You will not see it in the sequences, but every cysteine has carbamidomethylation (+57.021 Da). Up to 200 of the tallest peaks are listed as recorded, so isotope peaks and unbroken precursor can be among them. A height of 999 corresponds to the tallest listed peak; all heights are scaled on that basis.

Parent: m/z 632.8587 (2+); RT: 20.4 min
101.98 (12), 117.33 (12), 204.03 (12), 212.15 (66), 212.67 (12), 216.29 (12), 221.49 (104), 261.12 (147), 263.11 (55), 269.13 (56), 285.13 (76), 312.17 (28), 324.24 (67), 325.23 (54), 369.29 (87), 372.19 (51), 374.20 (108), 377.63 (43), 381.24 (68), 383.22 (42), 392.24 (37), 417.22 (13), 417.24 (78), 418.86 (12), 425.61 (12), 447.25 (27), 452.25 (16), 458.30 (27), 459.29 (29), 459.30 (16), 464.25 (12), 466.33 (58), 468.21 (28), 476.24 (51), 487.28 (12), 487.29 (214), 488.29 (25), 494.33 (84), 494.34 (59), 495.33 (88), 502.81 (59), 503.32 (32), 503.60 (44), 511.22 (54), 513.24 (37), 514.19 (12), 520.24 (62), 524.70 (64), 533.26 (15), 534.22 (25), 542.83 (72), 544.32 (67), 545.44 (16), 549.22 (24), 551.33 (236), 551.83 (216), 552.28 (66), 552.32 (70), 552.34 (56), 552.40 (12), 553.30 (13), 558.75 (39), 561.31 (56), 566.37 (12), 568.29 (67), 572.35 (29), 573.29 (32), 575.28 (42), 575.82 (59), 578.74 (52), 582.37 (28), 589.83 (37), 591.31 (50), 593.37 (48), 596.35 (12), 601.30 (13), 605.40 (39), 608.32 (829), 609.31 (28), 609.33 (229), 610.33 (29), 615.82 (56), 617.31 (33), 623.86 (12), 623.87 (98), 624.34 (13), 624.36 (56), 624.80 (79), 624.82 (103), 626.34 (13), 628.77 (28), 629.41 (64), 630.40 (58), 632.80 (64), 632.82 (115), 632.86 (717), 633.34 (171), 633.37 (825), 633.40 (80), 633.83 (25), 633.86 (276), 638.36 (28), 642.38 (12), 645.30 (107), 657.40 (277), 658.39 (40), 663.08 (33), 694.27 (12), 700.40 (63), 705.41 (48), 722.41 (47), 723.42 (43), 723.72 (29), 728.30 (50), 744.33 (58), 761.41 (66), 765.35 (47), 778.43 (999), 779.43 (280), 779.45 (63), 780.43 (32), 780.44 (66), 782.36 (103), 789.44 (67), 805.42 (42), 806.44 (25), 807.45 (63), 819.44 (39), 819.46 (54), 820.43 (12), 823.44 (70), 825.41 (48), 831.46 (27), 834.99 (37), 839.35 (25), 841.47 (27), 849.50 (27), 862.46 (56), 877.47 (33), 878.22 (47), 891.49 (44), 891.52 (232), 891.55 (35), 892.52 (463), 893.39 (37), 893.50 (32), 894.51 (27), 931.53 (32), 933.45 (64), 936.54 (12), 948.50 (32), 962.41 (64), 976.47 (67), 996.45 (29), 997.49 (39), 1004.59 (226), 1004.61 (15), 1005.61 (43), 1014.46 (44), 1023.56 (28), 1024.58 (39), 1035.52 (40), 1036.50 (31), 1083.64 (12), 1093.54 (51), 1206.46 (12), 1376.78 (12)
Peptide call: YPILGIPQAHR
Estimated probability: 0.99
Modifications: none; Formula: C59H93N17O14; Theoretical neutral mass: 1263.7088 Da; Precursor error: -4.7 ppm; Organism: Homo sapiens; Measured neutral mass: 1263.703 Da
Assigned peaks: y7 = 778.43, y5 = 608.32, p++ iso1 = 633.37, p++ = 632.86, y7 iso1 = 779.43, b6 = 657.40, y10++ = 551.33, y8 = 891.52, y5 iso1 = 609.33, y9 = 1004.59, y10++ iso1 = 551.83, b4 = 487.29, b2 = 261.12, b3 = 374.20, y10-NH3++ = 542.83, y10++ iso2 = 552.32, b5 = 544.32, y7-NH3 = 761.41, y9++ = 502.81, p-NH3++ = 624.36, y5-NH3 = 591.31, y3 = 383.22, y7 iso2 = 780.43, a4 = 459.29, y5 iso2 = 610.33, y2 = 312.17, p-H2O++ = 623.86

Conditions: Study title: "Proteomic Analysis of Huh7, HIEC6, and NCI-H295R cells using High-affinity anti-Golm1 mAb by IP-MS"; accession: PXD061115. In terms of species, the sample is from Homo sapiens. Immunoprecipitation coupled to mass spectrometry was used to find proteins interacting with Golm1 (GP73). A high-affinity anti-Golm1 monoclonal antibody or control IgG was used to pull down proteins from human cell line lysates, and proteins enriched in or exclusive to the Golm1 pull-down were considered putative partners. Recorded for this sample: strain: HIEC-6; treatment: control IgG pull-down; extract: immunoprecipitation. Digestion protease: trypsin. Source instrument: Bruker Daltonics timsTOF series.